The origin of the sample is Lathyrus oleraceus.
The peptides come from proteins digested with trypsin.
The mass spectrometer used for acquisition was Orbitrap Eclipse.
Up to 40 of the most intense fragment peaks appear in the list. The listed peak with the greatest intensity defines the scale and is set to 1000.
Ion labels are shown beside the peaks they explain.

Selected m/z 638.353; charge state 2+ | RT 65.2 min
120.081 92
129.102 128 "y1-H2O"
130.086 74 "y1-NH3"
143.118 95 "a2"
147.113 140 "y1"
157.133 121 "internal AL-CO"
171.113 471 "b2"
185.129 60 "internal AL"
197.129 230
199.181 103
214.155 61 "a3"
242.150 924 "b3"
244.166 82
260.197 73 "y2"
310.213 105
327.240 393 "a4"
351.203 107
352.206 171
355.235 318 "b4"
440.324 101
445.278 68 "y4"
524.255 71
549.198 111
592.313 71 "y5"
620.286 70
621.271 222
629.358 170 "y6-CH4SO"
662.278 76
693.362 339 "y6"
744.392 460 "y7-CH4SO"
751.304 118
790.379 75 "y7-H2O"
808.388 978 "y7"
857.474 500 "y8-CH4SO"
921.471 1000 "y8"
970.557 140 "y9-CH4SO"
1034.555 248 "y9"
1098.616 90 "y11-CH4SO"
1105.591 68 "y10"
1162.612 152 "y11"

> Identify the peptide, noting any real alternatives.
#1 LGALLDTM(ox)NALK - secure, 99%